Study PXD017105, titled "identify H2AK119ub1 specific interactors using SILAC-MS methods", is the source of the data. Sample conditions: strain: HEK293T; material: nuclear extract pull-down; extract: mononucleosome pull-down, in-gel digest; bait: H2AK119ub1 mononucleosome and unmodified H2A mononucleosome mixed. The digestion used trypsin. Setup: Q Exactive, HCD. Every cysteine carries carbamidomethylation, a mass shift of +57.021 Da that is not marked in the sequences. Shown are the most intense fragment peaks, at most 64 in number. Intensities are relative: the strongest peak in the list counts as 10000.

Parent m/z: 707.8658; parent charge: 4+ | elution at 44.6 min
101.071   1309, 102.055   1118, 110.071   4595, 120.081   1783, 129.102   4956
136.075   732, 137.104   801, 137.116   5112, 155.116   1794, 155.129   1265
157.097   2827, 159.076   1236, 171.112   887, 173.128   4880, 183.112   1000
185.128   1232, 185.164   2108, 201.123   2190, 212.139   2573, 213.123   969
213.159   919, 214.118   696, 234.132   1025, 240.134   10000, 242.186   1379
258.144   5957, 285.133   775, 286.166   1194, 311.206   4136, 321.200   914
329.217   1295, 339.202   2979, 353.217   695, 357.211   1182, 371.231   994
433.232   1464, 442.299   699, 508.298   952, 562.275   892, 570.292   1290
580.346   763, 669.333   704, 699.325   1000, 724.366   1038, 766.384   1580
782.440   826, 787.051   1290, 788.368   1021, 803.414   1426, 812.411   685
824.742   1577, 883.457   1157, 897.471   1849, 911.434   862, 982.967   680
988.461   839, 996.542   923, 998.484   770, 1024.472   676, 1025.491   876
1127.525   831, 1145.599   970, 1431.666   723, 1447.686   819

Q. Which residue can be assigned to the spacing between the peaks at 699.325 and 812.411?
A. It works out to 113.086, which fits leucine or isoleucine (L/I) (residue mass 113.084).

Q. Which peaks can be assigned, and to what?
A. 101.071 = immonium Q, 102.055 = immonium E, 110.071 = immonium H, 120.081 = immonium F, 129.102 = a2, 137.116 = y1-18, 155.129 = y1, 157.097 = b2, 159.076 = internal GT, 171.112 = internal IG, 173.128 = internal TV-28, 183.112 = internal TV-18, 185.128 = internal AI, 185.164 = internal VI-28, 201.123 = internal TV, 213.159 = internal VI, 240.134 = b3-18, 258.144 = b3, 285.133 = internal HF, 286.166 = y2, 321.200 = internal PSK(+8.01), 329.217 = a4, 339.202 = b4-18, 357.211 = b4, 433.232 = y3, 570.292 = y4, 699.325 = y5, 724.366 = y12^2, 787.051 = y20^3, 812.411 = y6, 824.742 = y21^3, 883.457 = y7, 982.967 = y16^2, 998.484 = y8, 1127.525 = y9

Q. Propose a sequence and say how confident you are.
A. VGTVIGSNK(+8.01)LEQM(+15.99)PSK(+8.01)EDAIEHFMK(+8.01)
How sure: near certain

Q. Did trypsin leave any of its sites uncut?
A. It has none.

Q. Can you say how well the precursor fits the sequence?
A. Error +1.1 ppm vs. calculated m/z 707.8650.

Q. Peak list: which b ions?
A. b2, b3 and b4.

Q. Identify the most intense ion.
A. The peak at m/z 240.134 is b3-18: the first 3 residues (VGT), charge 1+ after loss of water.